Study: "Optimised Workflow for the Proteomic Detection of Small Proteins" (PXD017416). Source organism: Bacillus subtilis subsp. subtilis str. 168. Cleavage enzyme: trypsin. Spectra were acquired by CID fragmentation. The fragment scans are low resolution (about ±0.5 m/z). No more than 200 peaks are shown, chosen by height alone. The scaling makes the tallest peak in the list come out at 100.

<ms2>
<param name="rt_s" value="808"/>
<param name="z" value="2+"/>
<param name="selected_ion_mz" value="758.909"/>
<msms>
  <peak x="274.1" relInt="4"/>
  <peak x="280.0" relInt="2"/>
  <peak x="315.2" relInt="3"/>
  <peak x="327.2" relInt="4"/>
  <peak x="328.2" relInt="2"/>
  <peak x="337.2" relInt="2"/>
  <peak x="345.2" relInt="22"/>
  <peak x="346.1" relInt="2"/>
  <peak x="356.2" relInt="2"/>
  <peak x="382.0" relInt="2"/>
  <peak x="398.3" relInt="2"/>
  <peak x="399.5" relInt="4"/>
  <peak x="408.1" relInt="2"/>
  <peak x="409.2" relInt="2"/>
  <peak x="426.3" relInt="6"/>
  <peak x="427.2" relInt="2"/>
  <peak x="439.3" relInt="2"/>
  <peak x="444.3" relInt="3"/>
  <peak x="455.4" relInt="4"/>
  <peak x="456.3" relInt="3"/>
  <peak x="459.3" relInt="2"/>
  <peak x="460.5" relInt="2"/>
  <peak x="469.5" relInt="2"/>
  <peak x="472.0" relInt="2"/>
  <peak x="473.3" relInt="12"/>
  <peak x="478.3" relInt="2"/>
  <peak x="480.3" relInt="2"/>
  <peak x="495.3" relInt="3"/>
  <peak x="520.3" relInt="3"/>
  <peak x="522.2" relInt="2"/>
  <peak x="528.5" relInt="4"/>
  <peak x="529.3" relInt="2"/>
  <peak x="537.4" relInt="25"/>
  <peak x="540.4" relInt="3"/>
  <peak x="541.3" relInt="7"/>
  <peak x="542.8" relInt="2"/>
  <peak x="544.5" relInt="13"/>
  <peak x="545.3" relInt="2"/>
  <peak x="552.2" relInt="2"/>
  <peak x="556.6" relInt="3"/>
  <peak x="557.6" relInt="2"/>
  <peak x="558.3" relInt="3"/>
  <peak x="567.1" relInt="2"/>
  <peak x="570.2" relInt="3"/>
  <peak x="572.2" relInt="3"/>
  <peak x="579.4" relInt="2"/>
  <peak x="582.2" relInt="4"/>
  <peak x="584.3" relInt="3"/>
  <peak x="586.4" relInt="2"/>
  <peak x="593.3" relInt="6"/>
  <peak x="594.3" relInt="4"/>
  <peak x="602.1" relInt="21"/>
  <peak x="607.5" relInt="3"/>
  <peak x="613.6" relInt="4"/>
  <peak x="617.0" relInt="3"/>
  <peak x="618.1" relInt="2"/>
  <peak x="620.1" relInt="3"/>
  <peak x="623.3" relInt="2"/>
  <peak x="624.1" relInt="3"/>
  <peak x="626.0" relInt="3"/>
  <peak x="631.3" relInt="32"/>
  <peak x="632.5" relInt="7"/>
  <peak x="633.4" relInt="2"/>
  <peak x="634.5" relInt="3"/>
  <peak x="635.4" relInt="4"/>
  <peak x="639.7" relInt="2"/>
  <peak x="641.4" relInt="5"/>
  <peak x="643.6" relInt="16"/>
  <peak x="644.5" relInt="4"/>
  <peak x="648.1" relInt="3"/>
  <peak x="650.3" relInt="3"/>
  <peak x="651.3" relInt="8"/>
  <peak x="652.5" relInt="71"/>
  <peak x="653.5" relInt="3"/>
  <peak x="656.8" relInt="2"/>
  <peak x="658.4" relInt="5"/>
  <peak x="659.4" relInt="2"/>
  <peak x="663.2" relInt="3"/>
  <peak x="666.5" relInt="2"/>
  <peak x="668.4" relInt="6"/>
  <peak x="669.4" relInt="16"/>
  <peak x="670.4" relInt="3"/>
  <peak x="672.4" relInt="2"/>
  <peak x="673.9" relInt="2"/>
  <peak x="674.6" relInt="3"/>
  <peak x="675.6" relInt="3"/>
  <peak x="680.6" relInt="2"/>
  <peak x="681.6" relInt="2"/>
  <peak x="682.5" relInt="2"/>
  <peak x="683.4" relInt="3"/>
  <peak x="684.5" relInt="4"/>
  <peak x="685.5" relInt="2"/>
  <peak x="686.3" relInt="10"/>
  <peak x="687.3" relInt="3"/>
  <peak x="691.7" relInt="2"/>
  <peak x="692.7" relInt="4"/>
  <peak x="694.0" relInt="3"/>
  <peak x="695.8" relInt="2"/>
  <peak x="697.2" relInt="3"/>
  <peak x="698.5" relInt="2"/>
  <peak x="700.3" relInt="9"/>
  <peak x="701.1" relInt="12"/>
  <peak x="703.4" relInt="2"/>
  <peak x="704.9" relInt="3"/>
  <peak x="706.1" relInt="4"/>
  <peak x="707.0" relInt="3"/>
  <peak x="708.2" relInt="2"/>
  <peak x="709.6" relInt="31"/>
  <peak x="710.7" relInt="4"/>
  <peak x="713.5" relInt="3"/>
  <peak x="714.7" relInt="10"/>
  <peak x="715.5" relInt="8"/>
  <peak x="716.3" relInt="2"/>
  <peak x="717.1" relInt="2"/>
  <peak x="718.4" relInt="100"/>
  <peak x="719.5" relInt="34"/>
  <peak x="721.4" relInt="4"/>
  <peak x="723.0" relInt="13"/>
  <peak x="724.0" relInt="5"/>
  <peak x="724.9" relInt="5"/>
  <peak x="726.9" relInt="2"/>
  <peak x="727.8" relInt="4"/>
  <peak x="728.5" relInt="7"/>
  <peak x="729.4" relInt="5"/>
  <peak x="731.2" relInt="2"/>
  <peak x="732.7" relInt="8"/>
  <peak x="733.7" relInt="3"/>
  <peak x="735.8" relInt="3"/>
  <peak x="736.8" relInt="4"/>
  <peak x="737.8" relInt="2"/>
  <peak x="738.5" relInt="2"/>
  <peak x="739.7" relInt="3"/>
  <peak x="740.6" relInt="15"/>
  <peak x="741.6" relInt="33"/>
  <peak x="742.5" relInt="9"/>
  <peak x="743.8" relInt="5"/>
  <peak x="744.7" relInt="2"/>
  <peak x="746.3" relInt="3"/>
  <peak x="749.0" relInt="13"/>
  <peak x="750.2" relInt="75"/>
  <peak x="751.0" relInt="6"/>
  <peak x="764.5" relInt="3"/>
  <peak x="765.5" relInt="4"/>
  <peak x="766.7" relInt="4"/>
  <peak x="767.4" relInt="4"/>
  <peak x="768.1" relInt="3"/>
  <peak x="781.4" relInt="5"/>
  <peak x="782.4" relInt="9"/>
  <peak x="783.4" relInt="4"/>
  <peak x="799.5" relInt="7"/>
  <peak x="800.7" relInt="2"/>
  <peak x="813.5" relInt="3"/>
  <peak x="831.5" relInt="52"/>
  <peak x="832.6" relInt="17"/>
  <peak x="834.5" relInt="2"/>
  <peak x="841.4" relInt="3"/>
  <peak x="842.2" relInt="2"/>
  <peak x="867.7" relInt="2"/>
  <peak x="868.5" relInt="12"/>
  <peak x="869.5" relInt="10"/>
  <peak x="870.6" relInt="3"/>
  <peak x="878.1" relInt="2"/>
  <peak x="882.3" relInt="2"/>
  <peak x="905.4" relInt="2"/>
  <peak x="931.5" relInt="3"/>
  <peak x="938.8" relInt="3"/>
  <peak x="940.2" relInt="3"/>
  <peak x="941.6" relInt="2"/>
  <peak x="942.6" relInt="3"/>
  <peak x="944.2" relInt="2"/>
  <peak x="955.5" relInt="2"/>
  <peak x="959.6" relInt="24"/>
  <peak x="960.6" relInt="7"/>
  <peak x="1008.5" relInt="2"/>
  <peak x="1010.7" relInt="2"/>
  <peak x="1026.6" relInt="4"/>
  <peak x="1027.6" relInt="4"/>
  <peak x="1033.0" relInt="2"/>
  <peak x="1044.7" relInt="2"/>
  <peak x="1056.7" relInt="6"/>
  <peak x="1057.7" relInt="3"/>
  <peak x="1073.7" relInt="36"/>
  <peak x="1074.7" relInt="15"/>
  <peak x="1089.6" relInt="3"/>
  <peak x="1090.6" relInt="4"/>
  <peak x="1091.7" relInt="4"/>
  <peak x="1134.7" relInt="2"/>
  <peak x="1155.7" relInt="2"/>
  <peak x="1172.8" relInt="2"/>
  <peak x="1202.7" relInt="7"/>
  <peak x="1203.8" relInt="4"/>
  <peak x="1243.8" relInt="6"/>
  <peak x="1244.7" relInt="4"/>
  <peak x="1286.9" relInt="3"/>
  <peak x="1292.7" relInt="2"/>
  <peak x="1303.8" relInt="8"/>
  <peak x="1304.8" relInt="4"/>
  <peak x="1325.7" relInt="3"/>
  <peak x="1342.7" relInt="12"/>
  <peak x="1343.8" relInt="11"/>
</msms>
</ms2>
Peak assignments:
274.1 → y2 +VR
345.2 → y3 +A
473.3 → y4 +K
544.5 → y5 +A
631.3 → y6 +S
718.4 → y7 +S
831.5 → y8 +I
959.6 → y9 +Q
1073.7 → y10 +N
537.4 → y10^2
1202.7 → y11 +E
602.1 → y11^2
652.5 → y12^2 +T
709.6 → y13^2 +N
315.2 → b3 +VNT
444.3 → b4 +E
558.3 → b5 +N
686.3 → b6 +Q
799.5 → b7 +I
1342.7 → b13
327.2 → y3-H2O
813.5 → y8-H2O
643.6 → y12-H2O^2
426.3 → b4-H2O
541.3 → b5-NH3
669.4 → b6-NH3
781.4 → b7-H2O
782.4 → b7-NH3
868.5 → b8-H2O
1325.7 → b13-NH3
700.3 → y13-H2O^2 or y7-H2O
750.2 → prec-H2O^2
545.3 → y5+i
632.5 → y6+i
670.4 → b6-NH3+i
687.3 → b6+i
719.5 → y7+i
783.4 → b7-NH3+i
800.7 → b7+i
832.6 → y8+i
960.6 → y9+i
1074.7 → y10+i
1203.8 → y11+i
1343.8 → b13+i
Candidate peptides:
1. VNTENQISSAKAVR (0.99)
Calculated monoisotopic mass: 1515.8005 Da | Share of listed intensity explained: 58% | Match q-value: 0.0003 | Organism: Bacillus subtilis | Observed mass: 1515.803 Da | Residues the ladder does not order: none